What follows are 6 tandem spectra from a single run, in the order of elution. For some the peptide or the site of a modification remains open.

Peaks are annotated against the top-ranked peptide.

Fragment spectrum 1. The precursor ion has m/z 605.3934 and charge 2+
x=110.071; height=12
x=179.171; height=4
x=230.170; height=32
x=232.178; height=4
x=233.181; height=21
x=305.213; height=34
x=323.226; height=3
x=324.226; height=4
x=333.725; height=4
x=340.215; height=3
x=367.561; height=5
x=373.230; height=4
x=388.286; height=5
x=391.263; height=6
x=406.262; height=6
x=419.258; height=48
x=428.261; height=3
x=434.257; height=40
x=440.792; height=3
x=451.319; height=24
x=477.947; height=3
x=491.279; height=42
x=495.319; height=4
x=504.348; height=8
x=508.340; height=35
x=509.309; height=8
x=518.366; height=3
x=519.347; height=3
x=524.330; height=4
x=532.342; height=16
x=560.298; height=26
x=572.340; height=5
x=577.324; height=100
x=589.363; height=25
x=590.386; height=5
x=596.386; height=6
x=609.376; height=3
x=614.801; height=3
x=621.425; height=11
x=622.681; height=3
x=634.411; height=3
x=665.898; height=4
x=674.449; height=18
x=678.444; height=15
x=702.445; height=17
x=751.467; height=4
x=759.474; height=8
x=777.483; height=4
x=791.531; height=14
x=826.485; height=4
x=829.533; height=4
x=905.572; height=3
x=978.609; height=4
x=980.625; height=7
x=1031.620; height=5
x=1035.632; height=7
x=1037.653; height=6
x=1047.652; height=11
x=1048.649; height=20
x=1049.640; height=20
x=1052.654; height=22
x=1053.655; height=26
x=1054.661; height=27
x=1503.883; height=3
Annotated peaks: y1 = 451.319, y2 = 508.340, y3 = 621.425, y4 = 678.444, b3 = 532.342, b4 = 589.363, b5 = 702.445, b6 = 759.474, a3 = 504.348, a5 = 674.449, parent-H2O^2+ = 596.386, tag ion = 305.213
ID: [TMTpro]-AVGGLGK[TMTpro], very low
Precursor neutral mass: 1208.772 Da

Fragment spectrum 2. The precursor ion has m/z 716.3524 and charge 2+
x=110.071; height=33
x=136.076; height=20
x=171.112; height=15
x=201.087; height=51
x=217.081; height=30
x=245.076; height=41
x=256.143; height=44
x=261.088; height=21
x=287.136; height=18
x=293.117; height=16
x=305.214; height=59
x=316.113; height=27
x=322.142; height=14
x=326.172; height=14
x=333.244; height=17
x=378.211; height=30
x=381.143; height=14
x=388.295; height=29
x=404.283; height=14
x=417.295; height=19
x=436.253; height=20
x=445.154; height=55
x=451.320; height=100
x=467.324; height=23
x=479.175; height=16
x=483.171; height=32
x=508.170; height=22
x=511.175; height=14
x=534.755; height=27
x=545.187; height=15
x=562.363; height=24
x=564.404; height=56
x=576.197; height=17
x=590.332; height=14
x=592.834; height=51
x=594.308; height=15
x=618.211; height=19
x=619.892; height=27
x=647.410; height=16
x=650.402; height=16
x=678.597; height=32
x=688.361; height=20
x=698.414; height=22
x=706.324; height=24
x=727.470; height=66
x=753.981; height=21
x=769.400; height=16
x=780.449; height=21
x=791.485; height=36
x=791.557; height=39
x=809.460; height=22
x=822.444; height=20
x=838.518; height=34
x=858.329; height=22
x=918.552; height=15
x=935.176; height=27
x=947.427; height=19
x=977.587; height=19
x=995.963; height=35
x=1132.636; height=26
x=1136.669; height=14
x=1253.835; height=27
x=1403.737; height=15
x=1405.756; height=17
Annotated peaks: y1 = 451.320, y2 = 564.404, b2 = 261.088, tag ion = 305.214
ID: [Acetyl]-MSDFSEELK[TMTpro], very low
Precursor neutral mass: 1430.690 Da

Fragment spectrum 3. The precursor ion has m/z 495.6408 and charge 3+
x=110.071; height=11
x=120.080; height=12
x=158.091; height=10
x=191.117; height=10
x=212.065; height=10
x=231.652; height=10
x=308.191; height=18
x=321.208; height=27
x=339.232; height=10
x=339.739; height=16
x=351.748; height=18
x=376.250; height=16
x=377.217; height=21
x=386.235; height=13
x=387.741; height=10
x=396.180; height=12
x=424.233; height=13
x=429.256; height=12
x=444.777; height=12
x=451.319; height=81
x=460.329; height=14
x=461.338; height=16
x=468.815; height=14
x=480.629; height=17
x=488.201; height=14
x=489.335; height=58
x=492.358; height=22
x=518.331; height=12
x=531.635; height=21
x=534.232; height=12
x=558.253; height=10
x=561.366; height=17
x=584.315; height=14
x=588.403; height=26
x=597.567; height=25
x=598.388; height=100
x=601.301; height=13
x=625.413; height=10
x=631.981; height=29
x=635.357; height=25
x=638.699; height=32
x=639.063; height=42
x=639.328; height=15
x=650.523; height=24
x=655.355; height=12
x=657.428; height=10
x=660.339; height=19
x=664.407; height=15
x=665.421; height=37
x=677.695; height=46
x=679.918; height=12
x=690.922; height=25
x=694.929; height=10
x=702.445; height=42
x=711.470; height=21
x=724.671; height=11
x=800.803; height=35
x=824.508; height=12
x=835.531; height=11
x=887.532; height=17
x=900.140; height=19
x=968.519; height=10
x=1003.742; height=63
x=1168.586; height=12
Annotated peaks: y1 = 451.319, y2 = 598.388, b1 = 376.250, b2 = 489.335, b3 = 588.403, b4 = 702.445, b6 = 887.532, a2 = 461.338, immonium F = 120.080
ID: [TMTpro]-AIVNNAFK[TMTpro], high
PTMs: a TMTpro tag on the N-terminus and a TMTpro tag on K8; Monoisotopic mass: 1483.9008 Da; Protein: Acyl-coenzyme A thioesterase 11 (ACOT11, Q8WXI4); Precursor neutral mass: 1483.901 Da

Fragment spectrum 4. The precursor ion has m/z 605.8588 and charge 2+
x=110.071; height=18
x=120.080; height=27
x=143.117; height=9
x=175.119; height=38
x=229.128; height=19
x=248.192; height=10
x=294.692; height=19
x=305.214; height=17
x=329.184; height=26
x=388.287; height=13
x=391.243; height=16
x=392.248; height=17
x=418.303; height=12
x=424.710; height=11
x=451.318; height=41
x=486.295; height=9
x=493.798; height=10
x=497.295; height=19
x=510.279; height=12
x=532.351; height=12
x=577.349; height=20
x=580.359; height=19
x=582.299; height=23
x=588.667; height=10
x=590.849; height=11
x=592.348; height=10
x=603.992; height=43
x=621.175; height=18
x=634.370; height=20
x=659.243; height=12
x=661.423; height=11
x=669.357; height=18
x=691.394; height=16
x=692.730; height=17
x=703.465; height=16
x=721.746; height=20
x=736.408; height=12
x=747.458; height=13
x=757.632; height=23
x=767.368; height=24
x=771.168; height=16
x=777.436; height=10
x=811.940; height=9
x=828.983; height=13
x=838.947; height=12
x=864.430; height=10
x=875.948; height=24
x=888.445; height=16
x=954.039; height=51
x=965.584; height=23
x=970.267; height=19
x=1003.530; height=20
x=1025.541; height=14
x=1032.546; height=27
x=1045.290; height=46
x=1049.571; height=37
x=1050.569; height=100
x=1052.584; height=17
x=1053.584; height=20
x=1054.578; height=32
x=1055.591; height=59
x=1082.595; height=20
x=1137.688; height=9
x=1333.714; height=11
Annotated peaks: y1 = 175.119, y5 = 577.349, b1 = 418.303, b3 = 634.370, b4 = 747.458, y2-NH3 = 229.128, immonium F = 120.080, tag ion = 305.214
ID: [TMTpro]-LSEIFAAR, low
Precursor neutral mass: 1209.703 Da

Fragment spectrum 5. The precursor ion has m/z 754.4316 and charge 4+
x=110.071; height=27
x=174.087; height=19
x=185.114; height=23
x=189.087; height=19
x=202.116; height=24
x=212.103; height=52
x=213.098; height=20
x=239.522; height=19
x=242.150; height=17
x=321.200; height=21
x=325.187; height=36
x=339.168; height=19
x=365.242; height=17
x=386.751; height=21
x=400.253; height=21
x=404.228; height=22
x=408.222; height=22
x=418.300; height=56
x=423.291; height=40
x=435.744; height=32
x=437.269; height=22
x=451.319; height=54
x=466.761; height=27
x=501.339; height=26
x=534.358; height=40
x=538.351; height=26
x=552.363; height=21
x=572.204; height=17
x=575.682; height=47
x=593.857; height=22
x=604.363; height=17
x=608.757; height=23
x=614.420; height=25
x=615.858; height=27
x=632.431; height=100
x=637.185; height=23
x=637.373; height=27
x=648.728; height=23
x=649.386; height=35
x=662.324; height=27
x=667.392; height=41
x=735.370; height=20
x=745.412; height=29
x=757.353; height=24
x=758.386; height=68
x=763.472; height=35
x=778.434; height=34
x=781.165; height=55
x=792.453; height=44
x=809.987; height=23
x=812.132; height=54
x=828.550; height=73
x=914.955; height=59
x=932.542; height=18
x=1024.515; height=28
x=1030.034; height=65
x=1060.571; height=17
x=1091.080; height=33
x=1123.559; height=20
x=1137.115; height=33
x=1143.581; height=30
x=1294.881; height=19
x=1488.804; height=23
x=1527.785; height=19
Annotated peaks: none made
ID: no confident match
Precursor neutral mass: 3013.697 Da

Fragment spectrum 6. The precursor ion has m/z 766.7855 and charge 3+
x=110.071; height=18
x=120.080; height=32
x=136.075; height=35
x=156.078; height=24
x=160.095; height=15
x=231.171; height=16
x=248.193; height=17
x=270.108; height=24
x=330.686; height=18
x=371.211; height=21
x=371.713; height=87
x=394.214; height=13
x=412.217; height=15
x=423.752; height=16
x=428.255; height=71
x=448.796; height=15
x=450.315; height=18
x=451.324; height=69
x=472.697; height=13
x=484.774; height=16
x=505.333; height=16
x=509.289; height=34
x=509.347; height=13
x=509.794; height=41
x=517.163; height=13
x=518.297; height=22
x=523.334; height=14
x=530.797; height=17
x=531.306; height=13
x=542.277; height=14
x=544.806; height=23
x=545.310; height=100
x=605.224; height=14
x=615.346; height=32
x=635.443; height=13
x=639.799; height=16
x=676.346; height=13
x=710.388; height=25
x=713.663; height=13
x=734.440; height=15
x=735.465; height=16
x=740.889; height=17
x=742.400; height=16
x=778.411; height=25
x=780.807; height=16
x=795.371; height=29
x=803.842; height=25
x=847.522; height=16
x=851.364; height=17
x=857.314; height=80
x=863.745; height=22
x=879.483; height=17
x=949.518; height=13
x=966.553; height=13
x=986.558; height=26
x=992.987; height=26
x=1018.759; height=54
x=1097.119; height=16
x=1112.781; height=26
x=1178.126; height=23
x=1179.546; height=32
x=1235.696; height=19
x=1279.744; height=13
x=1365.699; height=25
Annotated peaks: none made
ID: unknown
Precursor neutral mass: 2297.335 Da

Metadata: The sample analysed here came from Homo sapiens. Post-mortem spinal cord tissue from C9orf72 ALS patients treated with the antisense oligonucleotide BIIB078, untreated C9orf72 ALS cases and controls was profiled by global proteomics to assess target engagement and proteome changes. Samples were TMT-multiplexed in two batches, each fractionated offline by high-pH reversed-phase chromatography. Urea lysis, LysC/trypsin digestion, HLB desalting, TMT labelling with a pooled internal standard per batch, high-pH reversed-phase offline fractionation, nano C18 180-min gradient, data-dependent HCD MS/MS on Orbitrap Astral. Conditions of this sample: run type: fraction series; material: spinal cord tissue; extract: high-pH reversed-phase peptide fraction; fraction: 23. For digestion, trypsin was used. Instrument and fragmentation method: Orbitrap Astral, HCD.